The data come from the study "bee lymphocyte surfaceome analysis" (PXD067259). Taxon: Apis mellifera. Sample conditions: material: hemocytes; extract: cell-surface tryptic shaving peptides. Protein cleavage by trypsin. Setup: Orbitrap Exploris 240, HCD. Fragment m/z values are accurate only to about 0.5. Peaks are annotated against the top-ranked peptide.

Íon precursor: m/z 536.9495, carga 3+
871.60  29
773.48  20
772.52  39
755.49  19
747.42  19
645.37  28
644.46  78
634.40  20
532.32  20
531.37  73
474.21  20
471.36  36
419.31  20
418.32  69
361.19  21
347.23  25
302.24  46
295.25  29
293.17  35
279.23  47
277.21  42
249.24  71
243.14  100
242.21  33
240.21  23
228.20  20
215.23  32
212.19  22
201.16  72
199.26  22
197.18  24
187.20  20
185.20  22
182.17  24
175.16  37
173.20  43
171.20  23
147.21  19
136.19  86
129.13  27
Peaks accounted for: y(1) +R = 175.16; y(3) +TA = 347.23; y(4) +A = 418.32; y(5) +I = 531.37; y(6) +L = 644.46; y(2)-H2O = 228.20; y(7)-H2O = 755.49; b(2)-H2O = 240.21; b(6)-H2O = 747.42; b(8)-H2O²⁺ = 474.21; y(4) iso1 = 419.31; y(5) iso1 = 532.32; y(6) iso1 = 645.37
First choice: EQIHEQAELIATAR (prob. 90%)
Modified residues: none
Calculated mass: 1607.8267 Da
Intensity explained: 31%
Bonds covered: 5 of 13
From protein: Kinesin-like protein (LOC411769, A0A7M7R836)
Location: 468-481
Organism: Apis mellifera
Precursor neutral mass: 1607.827 Da